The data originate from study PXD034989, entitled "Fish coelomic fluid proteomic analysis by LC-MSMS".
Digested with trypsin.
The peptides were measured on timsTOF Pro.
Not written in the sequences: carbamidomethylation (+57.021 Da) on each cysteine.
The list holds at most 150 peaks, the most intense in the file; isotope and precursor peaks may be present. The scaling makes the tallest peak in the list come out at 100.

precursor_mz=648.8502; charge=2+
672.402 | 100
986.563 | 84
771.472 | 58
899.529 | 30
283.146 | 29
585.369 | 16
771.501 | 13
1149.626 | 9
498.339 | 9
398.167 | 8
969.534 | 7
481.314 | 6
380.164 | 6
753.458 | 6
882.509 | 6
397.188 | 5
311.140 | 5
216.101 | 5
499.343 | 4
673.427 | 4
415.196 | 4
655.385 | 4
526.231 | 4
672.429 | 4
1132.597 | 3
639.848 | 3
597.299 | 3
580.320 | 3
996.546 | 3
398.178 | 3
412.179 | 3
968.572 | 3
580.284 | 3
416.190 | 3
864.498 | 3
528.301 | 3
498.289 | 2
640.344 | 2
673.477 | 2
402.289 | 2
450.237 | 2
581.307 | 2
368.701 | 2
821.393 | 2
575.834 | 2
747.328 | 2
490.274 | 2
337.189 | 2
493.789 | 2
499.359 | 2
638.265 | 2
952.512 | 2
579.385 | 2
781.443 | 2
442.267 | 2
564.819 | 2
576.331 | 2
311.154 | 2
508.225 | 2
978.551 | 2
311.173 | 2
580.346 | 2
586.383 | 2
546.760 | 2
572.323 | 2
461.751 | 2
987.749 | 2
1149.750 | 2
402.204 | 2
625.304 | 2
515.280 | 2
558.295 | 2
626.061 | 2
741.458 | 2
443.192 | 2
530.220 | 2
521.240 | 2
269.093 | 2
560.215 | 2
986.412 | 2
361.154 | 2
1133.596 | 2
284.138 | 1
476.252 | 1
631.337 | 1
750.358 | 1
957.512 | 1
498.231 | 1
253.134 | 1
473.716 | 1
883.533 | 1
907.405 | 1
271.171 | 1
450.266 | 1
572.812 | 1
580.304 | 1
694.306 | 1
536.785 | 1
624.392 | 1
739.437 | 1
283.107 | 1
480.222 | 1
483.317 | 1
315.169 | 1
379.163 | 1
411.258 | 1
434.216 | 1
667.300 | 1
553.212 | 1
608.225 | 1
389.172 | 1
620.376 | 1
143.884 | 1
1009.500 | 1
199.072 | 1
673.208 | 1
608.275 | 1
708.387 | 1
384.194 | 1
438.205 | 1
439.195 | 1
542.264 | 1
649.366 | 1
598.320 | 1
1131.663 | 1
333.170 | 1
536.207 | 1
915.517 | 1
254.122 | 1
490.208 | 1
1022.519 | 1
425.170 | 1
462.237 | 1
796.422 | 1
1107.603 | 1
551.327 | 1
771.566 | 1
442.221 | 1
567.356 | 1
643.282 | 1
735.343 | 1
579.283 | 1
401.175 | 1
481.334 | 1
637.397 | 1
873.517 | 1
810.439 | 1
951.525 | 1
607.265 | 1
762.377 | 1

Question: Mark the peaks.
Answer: {"283.15": "a2", "311.14": "b2", "379.16": "int(YSQ)", "380.16": "b3-H2O", "398.17": "b3", "411.26": "int(SPLL)", "450.27": "y8^2+", "481.31": "y4-NH3", "493.79": "y9^2+", "498.23": "a4", "498.34": "y4", "499.34": "y4 isotope", "508.23": "b4-H2O", "526.23": "b4", "567.36": "y5-H2O", "585.37": "y5", "597.30": "a5", "608.28": "b5-NH3", "625.30": "b5", "639.85": "precursor-H2O^2+", "640.34": "precursor-H2O^2+ isotope", "655.39": "y6-NH3", "672.40": "y6", "694.31": "b6-H2O", "753.46": "y7-H2O", "771.47": "y7", "882.51": "y8-NH3", "899.53": "y8", "969.53": "y9-NH3", "986.56": "y9", "1009.50": "b9", "1132.60": "y10-NH3", "1133.60": "y10-NH3 isotope", "1149.63": "y10"}

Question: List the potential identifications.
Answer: FYSQVSSPLLR, probability 99%

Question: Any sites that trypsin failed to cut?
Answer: Zero.

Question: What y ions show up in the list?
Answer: y4, y5, y6, y7, y8, y9 and y10.

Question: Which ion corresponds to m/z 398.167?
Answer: The peak at m/z 398.167 belongs to b3, i.e. the first 3 residues (FYS), charge 1+.

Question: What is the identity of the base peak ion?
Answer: That peak, m/z 672.402, is y6: the last 6 residues (SSPLLR), charge 1+.